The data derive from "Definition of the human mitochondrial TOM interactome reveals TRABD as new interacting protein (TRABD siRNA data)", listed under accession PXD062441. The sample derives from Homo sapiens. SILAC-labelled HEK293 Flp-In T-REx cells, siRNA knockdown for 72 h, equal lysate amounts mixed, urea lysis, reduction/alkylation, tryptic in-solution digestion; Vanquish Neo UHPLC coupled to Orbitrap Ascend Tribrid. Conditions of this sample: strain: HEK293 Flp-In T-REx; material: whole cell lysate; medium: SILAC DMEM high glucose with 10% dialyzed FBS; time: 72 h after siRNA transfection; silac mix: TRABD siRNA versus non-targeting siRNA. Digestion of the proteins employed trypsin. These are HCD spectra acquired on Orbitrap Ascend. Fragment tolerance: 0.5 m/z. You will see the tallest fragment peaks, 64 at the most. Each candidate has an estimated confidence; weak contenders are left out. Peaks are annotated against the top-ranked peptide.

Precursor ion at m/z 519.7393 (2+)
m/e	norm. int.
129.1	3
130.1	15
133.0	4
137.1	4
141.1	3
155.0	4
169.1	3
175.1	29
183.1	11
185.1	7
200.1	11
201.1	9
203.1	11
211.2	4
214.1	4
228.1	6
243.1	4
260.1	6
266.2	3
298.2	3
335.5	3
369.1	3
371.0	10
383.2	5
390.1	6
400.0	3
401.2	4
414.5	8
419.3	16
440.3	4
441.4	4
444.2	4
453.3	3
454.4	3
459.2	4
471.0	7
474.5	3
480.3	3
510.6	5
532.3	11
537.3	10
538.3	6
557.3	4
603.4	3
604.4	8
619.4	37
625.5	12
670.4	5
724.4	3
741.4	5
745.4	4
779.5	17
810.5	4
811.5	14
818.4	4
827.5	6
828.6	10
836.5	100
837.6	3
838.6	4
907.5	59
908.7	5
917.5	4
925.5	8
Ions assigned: y7+ at 836.5, y8+ at 907.5, y5+ at 619.4, a2+ at 175.1, y6+ at 779.5, y3+ at 419.3, b2+ at 203.1, y4+ at 532.3, b3+ at 260.1, y8+ M+1 at 908.7, y7-H2O+ at 818.4, y7+ M+1 at 837.6
Hits: {"MAGC[+57.0215]SLSFR[+10.0083]": "99%"}
Modifications: carbamidomethylation on C4 and a heavy SILAC label on R9
Monoisotopic mass: 1037.4662 Da
Share of listed intensity explained: 51%
Bond coverage: 6 of 8
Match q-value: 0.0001
Neutral mass: 1037.464 Da